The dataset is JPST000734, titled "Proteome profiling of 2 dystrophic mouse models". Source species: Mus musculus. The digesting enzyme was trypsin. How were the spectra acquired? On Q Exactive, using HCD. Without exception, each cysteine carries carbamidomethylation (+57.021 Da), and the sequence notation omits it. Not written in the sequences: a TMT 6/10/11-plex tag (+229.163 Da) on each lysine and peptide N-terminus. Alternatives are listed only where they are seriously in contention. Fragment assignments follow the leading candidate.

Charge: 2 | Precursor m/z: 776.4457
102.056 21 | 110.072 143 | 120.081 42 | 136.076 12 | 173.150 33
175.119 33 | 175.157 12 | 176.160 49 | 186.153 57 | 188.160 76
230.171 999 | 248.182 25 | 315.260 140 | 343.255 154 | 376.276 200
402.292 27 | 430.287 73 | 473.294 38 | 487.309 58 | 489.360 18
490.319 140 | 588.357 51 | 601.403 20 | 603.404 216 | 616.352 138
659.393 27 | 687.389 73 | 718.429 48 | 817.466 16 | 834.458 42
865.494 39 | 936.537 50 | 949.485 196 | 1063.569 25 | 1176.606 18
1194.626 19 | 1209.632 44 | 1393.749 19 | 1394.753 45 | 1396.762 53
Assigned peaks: 102.056 -> immonium E, 120.081 -> immonium F, 230.171 -> tag ion, 315.260 -> a1, 343.255 -> b1, 376.276 -> y1, 402.292 -> a2, 430.287 -> b2, 473.294 -> y2-NH3, 487.309 -> b3, 490.319 -> y2, 588.357 -> a4, 603.404 -> y3, 616.352 -> b4, 659.393 -> a5, 687.389 -> b5, 718.429 -> y4, 834.458 -> b6, 865.494 -> y5, 936.537 -> y6, 949.485 -> b7, 1176.606 -> b9, 1209.632 -> y9
Candidates:
  LSGEAFDINK | 0.99
PTMs: only the fixed ones
Chemical formula: C64[13C]8H116N14[15N]2O21
Calculated monoisotopic mass: 1550.8710 Da
Error: +3.8 ppm
Intensity explained: 81%
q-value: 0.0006
Precursor neutral mass: 1550.877 Da
Residues whose order the peaks leave open: none